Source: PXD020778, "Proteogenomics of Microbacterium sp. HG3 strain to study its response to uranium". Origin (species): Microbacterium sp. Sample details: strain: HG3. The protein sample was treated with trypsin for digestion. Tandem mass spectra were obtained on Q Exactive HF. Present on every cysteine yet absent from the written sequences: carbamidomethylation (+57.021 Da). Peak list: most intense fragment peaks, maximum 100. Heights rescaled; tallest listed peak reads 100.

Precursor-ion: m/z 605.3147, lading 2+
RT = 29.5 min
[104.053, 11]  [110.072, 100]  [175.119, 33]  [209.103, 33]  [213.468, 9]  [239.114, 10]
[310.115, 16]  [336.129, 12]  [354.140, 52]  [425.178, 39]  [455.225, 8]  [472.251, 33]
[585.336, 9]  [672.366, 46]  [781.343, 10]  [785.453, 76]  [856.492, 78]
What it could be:
#1 DTHALSLPAER	0.99
Modifications: none
Backbone bonds with an ion: 6 of 10
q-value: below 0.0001
Peak identities: 110.07 -> H immonium, 856.49 -> y8, 785.45 -> y7, 354.14 -> b3, 672.37 -> y6, 425.18 -> b4, 209.10 -> internal HA, 472.25 -> y4, 175.12 -> y1, 336.13 -> b3-H2O, 239.11 -> internal TH, 585.34 -> y5, 455.23 -> y4-NH3